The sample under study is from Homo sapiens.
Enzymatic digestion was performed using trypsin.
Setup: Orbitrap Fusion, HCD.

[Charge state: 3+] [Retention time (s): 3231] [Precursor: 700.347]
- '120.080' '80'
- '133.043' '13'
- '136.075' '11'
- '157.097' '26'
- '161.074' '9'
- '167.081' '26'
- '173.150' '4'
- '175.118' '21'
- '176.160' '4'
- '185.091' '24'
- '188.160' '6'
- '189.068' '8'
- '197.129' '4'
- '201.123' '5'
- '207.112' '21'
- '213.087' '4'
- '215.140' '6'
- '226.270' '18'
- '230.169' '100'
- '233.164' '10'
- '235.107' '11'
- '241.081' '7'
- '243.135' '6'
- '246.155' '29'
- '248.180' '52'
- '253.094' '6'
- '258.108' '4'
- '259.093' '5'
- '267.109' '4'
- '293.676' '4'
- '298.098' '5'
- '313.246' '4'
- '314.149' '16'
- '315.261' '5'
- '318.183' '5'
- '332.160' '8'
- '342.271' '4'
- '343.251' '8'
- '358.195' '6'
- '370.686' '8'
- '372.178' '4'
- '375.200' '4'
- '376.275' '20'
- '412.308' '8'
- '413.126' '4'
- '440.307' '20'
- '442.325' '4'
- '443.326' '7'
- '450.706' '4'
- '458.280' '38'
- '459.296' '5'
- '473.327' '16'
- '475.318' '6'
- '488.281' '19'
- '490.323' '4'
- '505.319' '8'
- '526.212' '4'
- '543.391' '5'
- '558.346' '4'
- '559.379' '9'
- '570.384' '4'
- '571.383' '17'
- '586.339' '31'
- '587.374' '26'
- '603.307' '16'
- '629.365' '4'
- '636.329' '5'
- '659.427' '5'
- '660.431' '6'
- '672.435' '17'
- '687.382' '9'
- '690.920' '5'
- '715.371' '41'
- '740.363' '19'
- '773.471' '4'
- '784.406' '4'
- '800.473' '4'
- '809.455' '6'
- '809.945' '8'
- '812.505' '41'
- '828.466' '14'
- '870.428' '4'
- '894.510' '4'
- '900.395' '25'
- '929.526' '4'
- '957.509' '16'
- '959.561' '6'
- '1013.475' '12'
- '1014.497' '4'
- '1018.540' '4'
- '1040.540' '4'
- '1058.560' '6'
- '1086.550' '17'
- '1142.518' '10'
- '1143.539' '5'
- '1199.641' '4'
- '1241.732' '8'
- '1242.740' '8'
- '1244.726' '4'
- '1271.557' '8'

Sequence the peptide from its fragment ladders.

The neutral mass calculated from the precursor m/z 700.347 and charge 3+ is 2098.019 Da.

y series (read from the C-terminus; start 19.018, water plus a proton):
y1 175.118: +156.100 = R
y2 246.155: +71.037 = A
y3 375.200: +129.045 = E
y4 488.281: +113.081 = L/I
y5 603.307: +115.026 = D
y6 740.363: +137.056 = H
y7 900.395: +160.032 = C(+57.02)
y8 1013.475: +113.080 = L/I
y9 1142.518: +129.043 = E
y10 1271.557: +129.039 = E
MH+ minus the last y ion: 827.47 = an unassigned stretch

b series, N-terminal residue first, counted from a proton (1.007):
b? 458.280: +457.273 = a gap (could be D + L/I, or E + V, or M + P, after taking off the terminal +229.16, in either order)
b? 586.339: +128.059 = Q
b? 715.371: +129.032 = E
b? 828.466: +113.095 = L/I
b? 957.509: +129.043 = E
b? 1086.550: +129.041 = E
b? 1199.641: +113.091 = L/I

These singly charged ions give only part of the sequence: <457.273>QELEELC[+57.0215]HDLEAR. Read L as L or I.

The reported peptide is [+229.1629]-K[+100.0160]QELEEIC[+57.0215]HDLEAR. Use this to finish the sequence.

457.273: [+229.1629]-K[+100.0160], 457.274 by calculation
The peptide's calculated mass is 2098.020 Da.

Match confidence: fairly confident, 90%
Fragment matches:
imm C(cam) 133.043
y1 175.118
whole tag 230.169
y2 246.155
b2^2+ 293.676
b3^2+ 358.195
y6^2+ 370.686
internal-ELE 372.178
y3 375.200
internal-C[+57.0215]HD 413.126
y7^2+ 450.706
b1 458.280
y4 488.281
a2 558.346
b2 586.339
y5 603.307
a3 687.382
b3 715.371
y6 740.363
a4 800.473
b4 828.466
y7 900.395
b5 957.509
y8 1013.475
a6 1058.560
b6 1086.550
y9 1142.518
b7 1199.641
y10 1271.557